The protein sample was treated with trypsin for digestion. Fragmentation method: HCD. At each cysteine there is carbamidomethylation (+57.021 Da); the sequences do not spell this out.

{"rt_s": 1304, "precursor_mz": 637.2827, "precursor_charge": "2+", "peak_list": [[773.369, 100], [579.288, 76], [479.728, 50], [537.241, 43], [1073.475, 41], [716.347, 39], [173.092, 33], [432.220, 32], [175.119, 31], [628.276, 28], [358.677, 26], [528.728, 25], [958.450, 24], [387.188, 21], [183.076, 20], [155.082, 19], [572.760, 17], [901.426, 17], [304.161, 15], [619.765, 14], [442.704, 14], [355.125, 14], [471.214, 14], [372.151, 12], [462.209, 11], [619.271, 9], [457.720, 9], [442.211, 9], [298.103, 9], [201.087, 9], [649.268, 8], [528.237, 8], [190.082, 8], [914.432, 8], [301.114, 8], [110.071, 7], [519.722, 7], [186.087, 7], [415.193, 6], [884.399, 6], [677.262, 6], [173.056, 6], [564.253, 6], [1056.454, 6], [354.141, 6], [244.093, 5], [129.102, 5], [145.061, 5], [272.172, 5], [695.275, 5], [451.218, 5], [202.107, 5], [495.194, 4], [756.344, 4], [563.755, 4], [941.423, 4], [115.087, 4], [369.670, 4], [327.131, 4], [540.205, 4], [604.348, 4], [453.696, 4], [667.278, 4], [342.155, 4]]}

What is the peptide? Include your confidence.
EAN(+0.98)GQGHFQER (0.99)

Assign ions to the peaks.
110.071 [immonium H]; 145.061 [int. N(+0.98)G-CO]; 173.056 [int. N(+0.98)G]; 173.092 [a(2)]; 175.119 [y(1)]; 183.076 [b(2)-H2O]; 186.087 [int. GQ]; 201.087 [b(2)]; 244.093 [int. AN(+0.98)G]; 298.103 [b(3)-H2O]; 301.114 [int. N(+0.98)GQ]; 304.161 [y(2)]; 342.155 [int. GHF]; 355.125 [b(4)-H2O]; 358.677 [y(5)²⁺]; 372.151 [int. AN(+0.98)GQ]; 387.188 [y(6)²⁺]; 415.193 [y(3)-NH3]; 432.220 [y(3)]; 442.211 [y(7)-H2O²⁺]; 442.704 [y(7)-NH3²⁺]; 451.218 [y(7)²⁺]; 471.214 [y(8)-NH3²⁺]; 479.728 [y(8)²⁺]; 528.237 [y(9)-H2O²⁺]; 528.728 [y(9)-NH3²⁺]; 537.241 [y(9)²⁺]; 540.205 [b(6)-H2O]; 563.755 [y(10)-H2O²⁺]; 564.253 [y(10)-H2O²⁺+i]; 572.760 [y(10)²⁺]; 579.288 [y(4)]; 628.276 [parent-H2O²⁺]; 667.278 [a(7)]; 677.262 [b(7)-H2O]; 695.275 [b(7)]; 716.347 [y(5)]; 756.344 [y(6)-NH3]; 773.369 [y(6)]; 884.399 [y(7)-NH3]; 901.426 [y(7)]; 941.423 [y(8)-NH3]; 958.450 [y(8)]; 1056.454 [y(9)-NH3]; 1073.475 [y(9)]

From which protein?
DENN domain-containing protein 2D (DENND2D, Q9H6A0), residues 397 to 407.

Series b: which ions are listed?
b2 and b7.